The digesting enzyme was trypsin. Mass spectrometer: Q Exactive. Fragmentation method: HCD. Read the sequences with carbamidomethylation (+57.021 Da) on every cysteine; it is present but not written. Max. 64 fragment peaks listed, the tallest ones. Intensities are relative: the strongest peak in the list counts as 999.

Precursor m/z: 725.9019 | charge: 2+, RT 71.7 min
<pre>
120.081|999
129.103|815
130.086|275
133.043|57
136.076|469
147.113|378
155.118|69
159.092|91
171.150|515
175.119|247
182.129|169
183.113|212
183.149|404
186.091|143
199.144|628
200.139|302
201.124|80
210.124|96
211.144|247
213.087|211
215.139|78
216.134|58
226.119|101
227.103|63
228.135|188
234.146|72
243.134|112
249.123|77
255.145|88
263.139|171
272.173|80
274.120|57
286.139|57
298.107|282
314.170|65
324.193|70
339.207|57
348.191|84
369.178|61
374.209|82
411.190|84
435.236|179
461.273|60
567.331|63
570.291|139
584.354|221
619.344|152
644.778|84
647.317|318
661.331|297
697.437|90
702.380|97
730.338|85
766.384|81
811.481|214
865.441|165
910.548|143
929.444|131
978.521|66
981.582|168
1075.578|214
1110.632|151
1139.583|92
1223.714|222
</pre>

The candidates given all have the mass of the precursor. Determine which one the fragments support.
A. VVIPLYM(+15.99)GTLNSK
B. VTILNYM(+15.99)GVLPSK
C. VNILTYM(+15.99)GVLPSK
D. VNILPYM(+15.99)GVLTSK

A fits best. Matched b and y ions: 10 for A, 4 for B, 4 for C and 3 for D.

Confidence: 0.99
Annotation: y(1)-H2O 129.10, y(1)-NH3 130.09, immonium Y 136.08, y(1) 147.11, a(2) 171.15, b(2) 199.14, y(2)-H2O 216.13, y(2) 234.15, y(3) 348.19, internal PLY 374.21, y(4) 461.27, y(10)++ 570.29, y(6) 619.34, y(7)-CH4SO 702.38, y(7) 766.38, y(8)-CH4SO 865.44, y(8) 929.44, y(10)-CH4SO 1075.58, y(10) 1139.58
Probably co-isolated: QVLEAVNLPLQAR (2+, m/z 725.93): y(1) 175.12, b(2) 228.14, y(5) 584.35, y(6) 697.44, y(7) 811.48, y(8) 910.55, y(9) 981.58, y(10) 1110.63, y(11) 1223.71